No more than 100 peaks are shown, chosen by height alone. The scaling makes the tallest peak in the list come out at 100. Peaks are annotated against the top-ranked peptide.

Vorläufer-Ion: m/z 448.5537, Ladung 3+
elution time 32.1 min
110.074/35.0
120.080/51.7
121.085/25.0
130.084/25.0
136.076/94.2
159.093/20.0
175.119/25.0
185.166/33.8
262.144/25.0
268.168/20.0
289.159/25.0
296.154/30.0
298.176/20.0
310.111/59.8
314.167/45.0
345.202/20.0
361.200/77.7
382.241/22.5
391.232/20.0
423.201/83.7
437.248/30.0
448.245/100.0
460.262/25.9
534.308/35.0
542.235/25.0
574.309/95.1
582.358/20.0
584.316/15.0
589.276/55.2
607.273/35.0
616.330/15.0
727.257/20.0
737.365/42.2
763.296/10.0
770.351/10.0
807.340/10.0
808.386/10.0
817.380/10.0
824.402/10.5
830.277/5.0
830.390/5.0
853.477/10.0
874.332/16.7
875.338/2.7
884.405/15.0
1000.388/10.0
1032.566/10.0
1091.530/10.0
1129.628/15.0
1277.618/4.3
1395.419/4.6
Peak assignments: 175.12 y1 +R | 361.20 y2 +W | 460.26 y3 +V | 574.31 y4 +N | 737.37 y5 +Y | 824.40 y6 +S | 310.11 b3 +DHG | 423.20 b4 +I | 607.27 b6 +PS | 770.35 b7 +Y | 884.41 b8 +N | 589.28 b6-H2O | 298.18 int(IPS) | 110.07 immonium H | 136.08 immonium Y | 159.09 immonium W
Candidate: DHGIPSYNVWR (99%)
Mods: none
Elemental formula: C61H86N18O17
Theoretical neutral mass: 1342.6418 Da
Cleavages seen: 8 of 10
From protein: Peroxinectin (A0A1Z5LBE6)
Taxon: Ornithodoros moubata
Precursor neutral mass: 1342.639 Da
Stretches of unproven order: D1-G3

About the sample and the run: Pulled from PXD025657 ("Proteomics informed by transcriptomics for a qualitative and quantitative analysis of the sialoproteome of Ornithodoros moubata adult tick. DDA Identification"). This sample is of Ornithodoros moubata origin. Protein cleavage by trypsin. What were the spectra measured on? TripleTOF 6600.